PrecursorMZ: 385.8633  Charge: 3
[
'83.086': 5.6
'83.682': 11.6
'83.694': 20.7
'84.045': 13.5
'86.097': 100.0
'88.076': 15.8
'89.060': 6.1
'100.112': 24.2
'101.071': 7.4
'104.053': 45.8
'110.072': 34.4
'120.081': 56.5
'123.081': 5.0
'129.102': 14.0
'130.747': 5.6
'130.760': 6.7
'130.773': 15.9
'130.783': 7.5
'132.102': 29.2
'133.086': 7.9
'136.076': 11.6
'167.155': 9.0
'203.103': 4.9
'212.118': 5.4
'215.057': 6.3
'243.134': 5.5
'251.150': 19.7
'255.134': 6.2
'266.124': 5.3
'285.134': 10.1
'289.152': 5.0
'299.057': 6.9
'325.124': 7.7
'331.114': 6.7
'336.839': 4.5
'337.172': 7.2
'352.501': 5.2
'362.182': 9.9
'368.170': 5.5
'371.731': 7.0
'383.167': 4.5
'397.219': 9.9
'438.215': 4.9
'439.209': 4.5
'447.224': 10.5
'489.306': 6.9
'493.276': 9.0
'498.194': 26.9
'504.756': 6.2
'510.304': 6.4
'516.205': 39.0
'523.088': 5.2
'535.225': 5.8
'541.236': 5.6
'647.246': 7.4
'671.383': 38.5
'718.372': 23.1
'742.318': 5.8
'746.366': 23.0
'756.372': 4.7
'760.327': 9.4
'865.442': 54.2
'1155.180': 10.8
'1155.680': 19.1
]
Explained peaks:
- y1 +L, 132.102
- y8^2+, 504.756
- y8^3+, 336.839
- b2 +FH, 285.134
- b6, 756.372
- b7^2+ +H, 447.224
- b7-18^2+, 438.215
- immonium L/I, 86.097
- immonium M, 104.053
- immonium H, 110.072
- immonium F, 120.081
Proposed peptide: FHIRDSHML
Confidence: 0.98
Chemical formula: C51H78N16O13S
Precursor mass error: +2.2 ppm
Matched intensity: 33%
Backbone bonds with an ion: 5 of 8
Organism: Homo sapiens
Order taken from the database: I3-S6
Apparently also in the isolation window: ERDDMIHQL, charge 3, m/z 386.18; its peaks: y3 397.219, y4 510.304, b4 516.205, b5 647.246, b6 760.327

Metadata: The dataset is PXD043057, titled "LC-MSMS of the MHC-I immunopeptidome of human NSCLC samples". Biological source: Homo sapiens. Experimental condition: material: lung tumor tissue; clinical group: non-small cell lung carcinoma; extract: MHC class I immunoprecipitation (W6/32), eluted peptides. Enzyme field: none; sample not digested. The mass spectrometer used for acquisition was orbitrap.